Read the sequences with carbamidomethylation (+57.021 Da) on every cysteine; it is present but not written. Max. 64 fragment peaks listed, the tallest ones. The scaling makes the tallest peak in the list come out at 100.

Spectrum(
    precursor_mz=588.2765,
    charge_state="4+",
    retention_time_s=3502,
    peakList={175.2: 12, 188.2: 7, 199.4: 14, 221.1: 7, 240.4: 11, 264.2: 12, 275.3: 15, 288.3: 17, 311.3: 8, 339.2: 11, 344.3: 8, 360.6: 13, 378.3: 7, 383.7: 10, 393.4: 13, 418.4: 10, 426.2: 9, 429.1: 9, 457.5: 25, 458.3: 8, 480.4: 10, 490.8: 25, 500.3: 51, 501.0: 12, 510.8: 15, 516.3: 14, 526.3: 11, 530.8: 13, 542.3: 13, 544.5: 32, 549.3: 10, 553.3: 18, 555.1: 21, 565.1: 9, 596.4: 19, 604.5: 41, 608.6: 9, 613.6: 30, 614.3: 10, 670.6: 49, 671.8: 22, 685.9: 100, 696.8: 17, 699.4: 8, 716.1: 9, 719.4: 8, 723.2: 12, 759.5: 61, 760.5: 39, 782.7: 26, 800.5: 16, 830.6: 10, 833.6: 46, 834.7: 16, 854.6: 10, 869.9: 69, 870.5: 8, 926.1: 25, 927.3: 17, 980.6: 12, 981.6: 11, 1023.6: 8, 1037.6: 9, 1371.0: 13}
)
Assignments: 275.3: y3, 500.3: y5, 555.1: b10^2+, 604.5: b11^2+, 613.6: y6, 670.6: y7, 671.8: y7 iso1, 685.9: b12^2+, 759.5: b13^2+, 833.6: y8, 834.7: y8 iso1, 926.1: b16^2+, 980.6: y9
Proposed sequence: (fo)-DSHHPASSFNVYFYGIPQGAK
Est. probability: 30%
Runners-up: -

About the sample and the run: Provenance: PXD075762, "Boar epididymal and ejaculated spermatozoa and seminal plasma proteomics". The sample was sourced from Sus scrofa domesticus. The sample: strain: Pietrain; material: ejaculated spermatozoa; health: mature fertile; fraction: gel band 16; extract: SDS extraction, SDS-PAGE in-gel tryptic digest. The protein sample was treated with trypsin for digestion. Measured on LTQ Orbitrap Velos (CID). Fragment masses are of low resolution, good to about 0.5 m/z.